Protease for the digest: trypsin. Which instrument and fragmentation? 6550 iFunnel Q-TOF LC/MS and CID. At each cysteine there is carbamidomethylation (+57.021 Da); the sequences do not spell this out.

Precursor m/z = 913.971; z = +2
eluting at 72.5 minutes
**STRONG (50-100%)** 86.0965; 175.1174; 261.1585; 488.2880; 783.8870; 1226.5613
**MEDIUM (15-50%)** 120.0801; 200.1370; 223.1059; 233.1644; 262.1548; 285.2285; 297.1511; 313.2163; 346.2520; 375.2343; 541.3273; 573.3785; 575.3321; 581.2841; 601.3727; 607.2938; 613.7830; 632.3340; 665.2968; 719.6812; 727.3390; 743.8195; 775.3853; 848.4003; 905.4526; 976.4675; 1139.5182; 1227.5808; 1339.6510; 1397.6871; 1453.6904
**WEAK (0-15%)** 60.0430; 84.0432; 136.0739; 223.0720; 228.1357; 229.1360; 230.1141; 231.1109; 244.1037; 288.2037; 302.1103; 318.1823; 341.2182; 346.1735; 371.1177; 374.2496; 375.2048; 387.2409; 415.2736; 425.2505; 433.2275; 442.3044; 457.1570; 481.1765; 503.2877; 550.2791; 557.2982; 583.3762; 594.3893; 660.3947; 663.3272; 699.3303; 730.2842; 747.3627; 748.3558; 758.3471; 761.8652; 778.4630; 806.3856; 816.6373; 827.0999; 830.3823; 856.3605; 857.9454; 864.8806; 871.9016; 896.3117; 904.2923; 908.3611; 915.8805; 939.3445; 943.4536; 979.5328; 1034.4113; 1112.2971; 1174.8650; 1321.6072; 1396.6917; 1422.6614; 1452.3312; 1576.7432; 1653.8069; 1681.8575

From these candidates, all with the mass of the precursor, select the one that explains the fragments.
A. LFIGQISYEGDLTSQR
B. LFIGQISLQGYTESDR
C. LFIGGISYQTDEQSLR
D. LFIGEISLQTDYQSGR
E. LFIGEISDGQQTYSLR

C
b and y ions matched in the spectrum: 7 for A, 7 for B, 21 for C, 7 for D and 9 for E.

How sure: 99%
Fragment matches: y10 1226.5613, b2 261.1585, immonium L/I 86.0965, y14++ 783.8870, b5 488.2880, y1 175.1174, y13 1453.6904, y7 848.4003, a2 233.1644, y9 1139.5182, b6 601.3727, y5 632.3340, a6 573.3785, y3 375.2343, y13++ 727.3390, y8 976.4675, prec-NH3++ 905.4526, y11 1339.6510, a3 346.2520, y14-NH3++ 775.3853, y12 isotope 1397.6871, y10++ 613.7830, immonium F 120.0801, y4 503.2877, internal-IGG 228.1357, y12 1396.6917, immonium S 60.0430, b3 374.2496, internal-QT 230.1141, internal-IGGI 341.2182, internal-FIG 318.1823, immonium E-H2O 84.0432, y2 288.2037, y6 747.3627, b9 979.5328, internal-FIGG 375.2048, immonium Y 136.0739